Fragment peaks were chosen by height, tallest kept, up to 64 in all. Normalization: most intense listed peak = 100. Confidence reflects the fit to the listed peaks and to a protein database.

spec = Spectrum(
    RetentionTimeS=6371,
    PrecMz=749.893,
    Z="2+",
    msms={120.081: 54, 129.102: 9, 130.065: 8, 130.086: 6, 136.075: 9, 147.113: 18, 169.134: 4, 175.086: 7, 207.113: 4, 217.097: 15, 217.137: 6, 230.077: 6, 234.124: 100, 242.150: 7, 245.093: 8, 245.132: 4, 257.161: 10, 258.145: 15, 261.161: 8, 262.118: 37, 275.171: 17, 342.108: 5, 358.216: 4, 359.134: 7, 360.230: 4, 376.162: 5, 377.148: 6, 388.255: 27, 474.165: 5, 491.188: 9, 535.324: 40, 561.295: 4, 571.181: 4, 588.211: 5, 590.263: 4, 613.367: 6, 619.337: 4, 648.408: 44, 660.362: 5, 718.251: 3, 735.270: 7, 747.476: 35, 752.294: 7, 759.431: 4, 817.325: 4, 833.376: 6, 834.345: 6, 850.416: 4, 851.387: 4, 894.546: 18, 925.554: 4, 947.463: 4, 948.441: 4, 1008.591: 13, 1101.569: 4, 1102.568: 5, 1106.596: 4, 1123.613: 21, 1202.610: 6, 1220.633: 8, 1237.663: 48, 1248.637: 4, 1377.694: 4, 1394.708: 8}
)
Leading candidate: NFNDNFVLFLQK (confidence 0.99)
Theoretical neutral mass: 1497.7616 Da
Intensity explained: 80%
Cleavages seen: 10 of 11
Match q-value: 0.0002
Protein's organism: Rattus norvegicus
Measured neutral mass: 1497.771 Da
Order not shown by the fragments: N1-F2
Fragment ions: 234.124 -> a2 | 120.081 -> immonium F | 1237.663 -> y10 | 648.408 -> y5 | 535.324 -> y4 | 262.118 -> b2 | 747.476 -> y6 | 388.255 -> y3 | 1123.613 -> y9 | 147.113 -> y1 | 894.546 -> y7 | 275.171 -> y2 | 258.145 -> y2-NH3 | 1008.591 -> y8 | 257.161 -> y2-H2O | 129.102 -> y1-H2O | 491.188 -> b4 | 1220.633 -> y10-NH3 | 261.161 -> LF internal | 245.093 -> b2-NH3 | 735.270 -> b6-NH3 | 242.150 -> LQ internal | 752.294 -> b6 | 359.134 -> b3-NH3 | 834.345 -> b7-NH3 | 130.086 -> y1-NH3 | 230.077 -> ND internal | 377.148 -> FND internal | 474.165 -> b4-NH3 | 588.211 -> b5-NH3 | 376.162 -> b3 | 619.337 -> y10²⁺ | 1106.596 -> y9-NH3 | 360.230 -> FVL internal

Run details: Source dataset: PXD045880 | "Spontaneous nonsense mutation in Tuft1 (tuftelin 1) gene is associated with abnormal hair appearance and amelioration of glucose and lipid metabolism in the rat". The sample comes from Rattus norvegicus. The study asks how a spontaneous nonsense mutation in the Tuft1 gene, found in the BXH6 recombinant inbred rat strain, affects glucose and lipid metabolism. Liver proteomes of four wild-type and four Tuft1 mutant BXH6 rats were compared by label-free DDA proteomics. The sample: strain: BXH6 recombinant inbred; material: liver; genotype: wild type. Digestion protease: trypsin. Instrument used: Orbitrap Exploris 480. Fragmentation used: HCD.